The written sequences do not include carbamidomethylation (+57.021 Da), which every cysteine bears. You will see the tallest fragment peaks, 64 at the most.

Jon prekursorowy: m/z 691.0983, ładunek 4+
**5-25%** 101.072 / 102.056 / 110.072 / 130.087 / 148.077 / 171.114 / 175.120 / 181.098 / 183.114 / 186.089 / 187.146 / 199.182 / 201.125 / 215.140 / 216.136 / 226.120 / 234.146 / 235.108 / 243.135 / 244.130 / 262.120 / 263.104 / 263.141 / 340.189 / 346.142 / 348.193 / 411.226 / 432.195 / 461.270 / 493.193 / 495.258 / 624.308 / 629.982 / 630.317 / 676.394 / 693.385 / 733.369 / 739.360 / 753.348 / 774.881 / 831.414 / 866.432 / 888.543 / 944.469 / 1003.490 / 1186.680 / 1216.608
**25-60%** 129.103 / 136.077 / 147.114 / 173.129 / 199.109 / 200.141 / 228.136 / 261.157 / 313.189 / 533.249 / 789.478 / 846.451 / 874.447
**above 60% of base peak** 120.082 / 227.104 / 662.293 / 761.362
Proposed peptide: RFNDEVLPELANFNVHLEESFNK
Chance of being right: 0.99
Molecular formula: C124H185N33O39
Calculated mass: 2760.3507 Da
Share of listed intensity explained: 67%
Backbone bonds with an ion: 15 of 22
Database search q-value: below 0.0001
Source protein: Reticulon-like protein (CAALFM_C404800WA, A0A1D8PM53)
Interpreted peaks: Imm-E = 102.056, Imm-H = 110.072, Imm-F = 120.082, y1-H2O = 129.103, y1-NH3 = 130.087, y1 = 147.114, AN internal = 186.089, PE-CO internal = 199.109, EL-CO internal = 215.140, PE internal = 227.104, SF internal = 235.108, EL internal = 243.135, y2-NH3 = 244.130, y2 = 261.157, FN internal = 262.120, LPE internal = 340.189, PELA internal = 411.226, EESF internal = 493.193, y4 = 495.258, b4 = 533.249, y5 = 624.308, y16+++ = 629.982, y16+++ isotope = 630.317, b5 = 662.293, a6 = 733.369, y12++ = 739.360, y6 = 753.348, b6 = 761.362, y13++ = 774.881, y14++ = 831.414, a7 = 846.451, y7 = 866.432, b7 = 874.447, y16++ = 944.469, y8 = 1003.490, y10 = 1216.608

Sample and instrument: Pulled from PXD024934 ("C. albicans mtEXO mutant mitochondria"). Sample organism: Candida albicans. Conditions of this sample: material: isolated mitochondria; extract: FASP trypsin digest. Digested with trypsin. Tandem mass spectra were obtained on LTQ Orbitrap Elite by means of HCD fragmentation.